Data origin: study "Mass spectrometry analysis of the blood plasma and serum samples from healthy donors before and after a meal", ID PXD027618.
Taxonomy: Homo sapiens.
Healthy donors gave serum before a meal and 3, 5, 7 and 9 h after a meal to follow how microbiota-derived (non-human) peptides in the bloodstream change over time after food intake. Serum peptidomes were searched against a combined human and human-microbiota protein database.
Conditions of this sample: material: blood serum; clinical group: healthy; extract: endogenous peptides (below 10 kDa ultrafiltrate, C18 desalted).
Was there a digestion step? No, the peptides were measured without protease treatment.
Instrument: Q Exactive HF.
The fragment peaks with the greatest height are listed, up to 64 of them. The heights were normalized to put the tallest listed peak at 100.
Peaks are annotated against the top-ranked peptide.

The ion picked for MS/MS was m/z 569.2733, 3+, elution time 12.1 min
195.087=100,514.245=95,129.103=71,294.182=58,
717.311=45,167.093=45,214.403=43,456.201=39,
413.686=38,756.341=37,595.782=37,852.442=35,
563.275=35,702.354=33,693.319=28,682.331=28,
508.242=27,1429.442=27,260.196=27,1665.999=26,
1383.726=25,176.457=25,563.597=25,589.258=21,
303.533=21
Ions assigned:
ion	m/z
y2 +KF	294.182
y6	682.331
y8 +GL	852.442
b2 +HG	195.087
b5 +HEQ	589.258
b6 +Q	717.311
b8++ +HG	456.201
a2	167.093
parent-H2O+++	563.275
parent-NH3+++	563.597
Call: HGHEQQHGLGHGHKF
Chance of being right: 0.99
Next best: -
Chemical formula: C74H104N28O20; Share of listed intensity explained: 44%; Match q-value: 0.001; Protein match: Kininogen-1 (KNG1, P01042); Taxon: Homo sapiens; Observed mass: 1704.798 Da